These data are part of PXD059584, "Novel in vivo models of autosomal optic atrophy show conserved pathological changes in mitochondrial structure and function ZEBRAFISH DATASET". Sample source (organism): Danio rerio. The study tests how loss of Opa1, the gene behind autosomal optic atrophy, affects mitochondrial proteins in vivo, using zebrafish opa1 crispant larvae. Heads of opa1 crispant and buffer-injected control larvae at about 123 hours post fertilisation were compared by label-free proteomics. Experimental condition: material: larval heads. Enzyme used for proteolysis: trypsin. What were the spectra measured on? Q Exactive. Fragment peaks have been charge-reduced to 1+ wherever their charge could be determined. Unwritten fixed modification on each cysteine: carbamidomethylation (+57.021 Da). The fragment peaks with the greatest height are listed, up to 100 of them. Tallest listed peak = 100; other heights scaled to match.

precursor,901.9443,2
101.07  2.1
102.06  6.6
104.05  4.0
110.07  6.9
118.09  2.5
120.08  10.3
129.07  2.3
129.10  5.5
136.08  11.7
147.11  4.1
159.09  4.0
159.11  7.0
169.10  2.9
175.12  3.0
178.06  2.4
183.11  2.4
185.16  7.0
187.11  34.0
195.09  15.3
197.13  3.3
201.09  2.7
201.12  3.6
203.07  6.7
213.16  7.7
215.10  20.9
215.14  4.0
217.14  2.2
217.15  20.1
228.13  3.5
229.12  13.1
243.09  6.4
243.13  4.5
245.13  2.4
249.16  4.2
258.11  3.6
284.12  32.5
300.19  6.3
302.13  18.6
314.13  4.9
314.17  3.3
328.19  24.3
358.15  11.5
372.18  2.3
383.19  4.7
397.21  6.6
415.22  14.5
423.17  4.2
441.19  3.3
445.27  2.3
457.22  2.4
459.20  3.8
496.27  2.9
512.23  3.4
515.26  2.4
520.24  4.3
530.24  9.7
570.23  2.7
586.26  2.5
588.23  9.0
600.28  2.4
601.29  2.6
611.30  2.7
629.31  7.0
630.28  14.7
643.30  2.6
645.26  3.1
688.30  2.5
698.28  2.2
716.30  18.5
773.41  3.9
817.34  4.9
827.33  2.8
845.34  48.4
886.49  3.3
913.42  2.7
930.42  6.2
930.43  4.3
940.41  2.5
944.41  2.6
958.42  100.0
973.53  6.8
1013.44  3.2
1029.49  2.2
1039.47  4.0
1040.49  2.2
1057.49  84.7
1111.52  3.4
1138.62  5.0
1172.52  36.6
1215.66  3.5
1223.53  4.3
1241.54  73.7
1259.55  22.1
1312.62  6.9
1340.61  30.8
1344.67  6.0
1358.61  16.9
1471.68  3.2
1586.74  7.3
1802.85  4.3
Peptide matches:
  NQESWALDLELEDLK	40%
  GHYTEGAELVEQVVDR isolated at M+1	25%
  something unlisted	35%
More than one sequence is compatible with the scan.
Observed mass: 1801.874 Da
Peak assignments for the first candidate: 101.07 is immonium Q, 102.06 is immonium E, 129.10 is y1-H2O, 147.11 is y1, 159.09 is immonium W, 645.26 is b5, 688.30 is a6, 698.28 is b6-H2O, 716.30 is b6, 944.41 is b8, 1029.49 is a9, 1057.49 is b9